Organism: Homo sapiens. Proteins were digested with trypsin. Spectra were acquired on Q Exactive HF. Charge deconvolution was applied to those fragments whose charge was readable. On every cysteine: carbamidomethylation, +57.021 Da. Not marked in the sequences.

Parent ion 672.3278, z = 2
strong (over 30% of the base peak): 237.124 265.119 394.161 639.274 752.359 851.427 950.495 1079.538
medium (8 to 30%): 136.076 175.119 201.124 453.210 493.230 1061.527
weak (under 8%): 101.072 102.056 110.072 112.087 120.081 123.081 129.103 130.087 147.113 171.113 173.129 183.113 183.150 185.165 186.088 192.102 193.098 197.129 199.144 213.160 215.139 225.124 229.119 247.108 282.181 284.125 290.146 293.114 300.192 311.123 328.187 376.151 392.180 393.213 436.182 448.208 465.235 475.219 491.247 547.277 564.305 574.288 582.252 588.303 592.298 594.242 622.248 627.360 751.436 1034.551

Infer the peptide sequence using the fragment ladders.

In neutral form, the 2+ precursor at m/z 672.3278 has a mass of 1342.641 Da.

y series (read from the C-terminus; start 19.018, water plus a proton):
y1 175.119: +156.101 = R
y2 290.146: +115.027 = D
y3 453.210: +163.064 = Y
y4 582.252: +129.042 = E
y5 639.274: +57.022 = G
y6 752.359: +113.085 = L/I
y7 851.427: +99.068 = V
y8 950.495: +99.068 = V
y9 1079.538: +129.043 = tentatively E
Going from the last y ion to the whole peptide (MH+): 264.11 = possibly T + Y (order not shown)

For the b series, read from the N-terminus and start from a proton (1.007):
b2 265.119: +264.112 = possibly T + Y (order not shown)
b3 394.161: +129.042 = tentatively E
b4 493.230: +99.069 = V
b5 592.298: +99.068 = V

Together the steps give (264.112 Da)(129.042 Da)VVLGEYDR, with each open stretch written as its mass. Read L as L or I.

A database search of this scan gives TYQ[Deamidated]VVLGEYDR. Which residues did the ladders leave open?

264.112 Da is TY, whose residues add up to 264.111.
129.042 Da is Q[Deamidated], whose residues add up to 129.043.
Total: 1342.640 Da calculated, 1342.641 Da from the precursor.

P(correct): 99%
Marked peaks: 102.056 immonium E; 112.087 immonium R-NH3; 136.076 immonium Y; 171.113 LG internal; 175.119 y1; 185.165 VL-CO internal; 199.144 VV internal; 201.124 Q[Deamidated]V-CO internal; 213.160 VL internal; 229.119 Q[Deamidated]V internal; 237.124 a2; 247.108 b2-H2O; 265.119 b2; 290.146 y2; 293.114 YQ[Deamidated] internal; 328.187 Q[Deamidated]VV internal; 376.151 b3-H2O; 392.180 YQ[Deamidated]V internal; 394.161 b3; 436.182 y3-NH3; 453.210 y3; 465.235 a4; 475.219 b4-H2O; 491.247 YQ[Deamidated]VV internal; 493.230 b4; 564.305 a5; 574.288 b5-H2O; 582.252 y4; 592.298 b5; 622.248 y5-NH3; 639.274 y5; 752.359 y6; 851.427 y7; 950.495 y8; 1061.527 y9-H2O; 1079.538 y9